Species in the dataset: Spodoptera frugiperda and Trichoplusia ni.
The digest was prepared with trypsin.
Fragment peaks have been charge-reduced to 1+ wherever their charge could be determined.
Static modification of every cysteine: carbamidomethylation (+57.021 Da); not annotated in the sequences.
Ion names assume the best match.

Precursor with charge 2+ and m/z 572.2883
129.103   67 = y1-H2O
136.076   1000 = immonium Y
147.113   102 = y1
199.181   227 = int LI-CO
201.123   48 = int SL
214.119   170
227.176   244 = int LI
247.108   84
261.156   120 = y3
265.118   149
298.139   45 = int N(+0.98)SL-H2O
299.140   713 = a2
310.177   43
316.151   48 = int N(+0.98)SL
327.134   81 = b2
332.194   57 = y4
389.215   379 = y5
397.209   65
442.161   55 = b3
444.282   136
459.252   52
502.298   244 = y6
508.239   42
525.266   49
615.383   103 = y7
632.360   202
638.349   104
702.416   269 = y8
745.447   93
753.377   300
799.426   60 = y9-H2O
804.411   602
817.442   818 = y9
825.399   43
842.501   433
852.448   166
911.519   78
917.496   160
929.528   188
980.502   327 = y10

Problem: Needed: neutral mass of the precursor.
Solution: Take the m/z, subtract 1.00728, multiply what remains by 2, and you get 1142.562 Da.

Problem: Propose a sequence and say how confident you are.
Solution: YYN(+0.98)SLIGAGGK
Confidence: 0.99
Other contenders: none in contention